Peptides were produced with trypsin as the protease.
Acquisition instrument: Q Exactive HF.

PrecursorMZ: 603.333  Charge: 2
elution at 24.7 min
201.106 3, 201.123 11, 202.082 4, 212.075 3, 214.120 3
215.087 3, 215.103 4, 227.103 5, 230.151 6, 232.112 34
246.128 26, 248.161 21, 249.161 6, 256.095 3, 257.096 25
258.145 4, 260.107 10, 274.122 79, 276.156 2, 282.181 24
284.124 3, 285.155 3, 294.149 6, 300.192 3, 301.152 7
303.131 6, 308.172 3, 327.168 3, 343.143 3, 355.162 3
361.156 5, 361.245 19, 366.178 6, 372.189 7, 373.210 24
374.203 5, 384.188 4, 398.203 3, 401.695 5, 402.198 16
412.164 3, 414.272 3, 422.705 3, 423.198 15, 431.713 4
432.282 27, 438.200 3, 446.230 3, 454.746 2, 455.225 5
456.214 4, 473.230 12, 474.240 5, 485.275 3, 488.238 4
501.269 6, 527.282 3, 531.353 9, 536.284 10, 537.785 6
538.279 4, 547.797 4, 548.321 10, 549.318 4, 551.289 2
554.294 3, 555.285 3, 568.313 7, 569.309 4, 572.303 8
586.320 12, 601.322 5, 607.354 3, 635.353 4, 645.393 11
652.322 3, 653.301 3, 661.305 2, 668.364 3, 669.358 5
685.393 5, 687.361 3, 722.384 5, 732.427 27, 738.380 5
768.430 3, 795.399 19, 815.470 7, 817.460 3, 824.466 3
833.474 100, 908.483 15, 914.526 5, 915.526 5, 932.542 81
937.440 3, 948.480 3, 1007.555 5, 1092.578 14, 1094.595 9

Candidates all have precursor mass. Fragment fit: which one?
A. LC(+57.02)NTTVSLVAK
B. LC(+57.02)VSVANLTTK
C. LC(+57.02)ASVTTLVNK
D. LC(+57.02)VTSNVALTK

Select D (LC(+57.02)VTSNVALTK).

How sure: high
Fragment ions: y8 at 833.47; y9 at 932.54; b2 at 274.12; C(+57.02)V-CO internal at 232.11; y4 at 432.28; y7 at 732.43; a2 at 246.13; y2 at 248.16; y3 at 361.25; VTSN internal at 402.20; y10 at 1092.58; y6 at 645.39; VT internal at 201.12; C(+57.02)V internal at 260.11; y5 at 531.35; y8-H2O at 815.47; SNVA internal at 372.19; SNV internal at 301.15; y10-H2O++ at 537.79; TSN internal at 303.13; y2-H2O at 230.15; y9-H2O isotope at 915.53; y9-H2O at 914.53; C(+57.02)VT internal at 361.16; b4 at 474.24; SN internal at 202.08; y10-NH3++ at 538.28; C(+57.02)VT-H2O internal at 343.14; NVA internal at 285.16; y4-H2O at 414.27; NV internal at 214.12